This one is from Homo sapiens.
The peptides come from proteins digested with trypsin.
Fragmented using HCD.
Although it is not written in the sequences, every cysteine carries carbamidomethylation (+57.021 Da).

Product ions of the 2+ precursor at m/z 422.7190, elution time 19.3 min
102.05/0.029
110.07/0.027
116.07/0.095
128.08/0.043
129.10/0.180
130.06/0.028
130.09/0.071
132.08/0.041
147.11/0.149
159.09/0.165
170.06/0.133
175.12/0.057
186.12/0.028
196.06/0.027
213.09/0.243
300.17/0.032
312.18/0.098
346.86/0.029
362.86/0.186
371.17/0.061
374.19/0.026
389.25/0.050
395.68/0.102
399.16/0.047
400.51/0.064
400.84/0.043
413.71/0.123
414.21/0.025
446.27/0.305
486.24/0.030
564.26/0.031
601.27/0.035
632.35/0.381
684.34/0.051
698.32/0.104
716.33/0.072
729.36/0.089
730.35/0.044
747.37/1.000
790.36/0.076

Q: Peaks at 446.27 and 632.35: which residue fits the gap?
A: For a gap of 186.08, the match is tryptophan (W), with residue mass 186.08.

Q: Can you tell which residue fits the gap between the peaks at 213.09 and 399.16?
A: Difference 186.07, in line with tryptophan (W) (residue mass 186.08).

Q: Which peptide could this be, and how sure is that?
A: PN[Deamidated]WGGGKK (confidence 99%)

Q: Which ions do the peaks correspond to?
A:
| m/z | ion |
|---|---|
| 129.10 | y1-H2O+ |
| 130.09 | y1-NH3+ |
| 147.11 | y1+ |
| 159.09 | Imm-W |
| 186.12 | internal GK |
| 196.06 | b2-NH3+ |
| 213.09 | b2+ |
| 300.17 | internal GGGK |
| 371.17 | a3+ |
| 374.19 | y7++ |
| 389.25 | y4+ |
| 399.16 | b3+ |
| 413.71 | prec-H2O++ |
| 414.21 | prec-NH3++ |
| 446.27 | y5+ |
| 632.35 | y6+ |
| 698.32 | b7+ |
| 730.35 | y7-NH3+ |
| 747.37 | y7+ |

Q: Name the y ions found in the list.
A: y1, y4, y5, y6 and y7.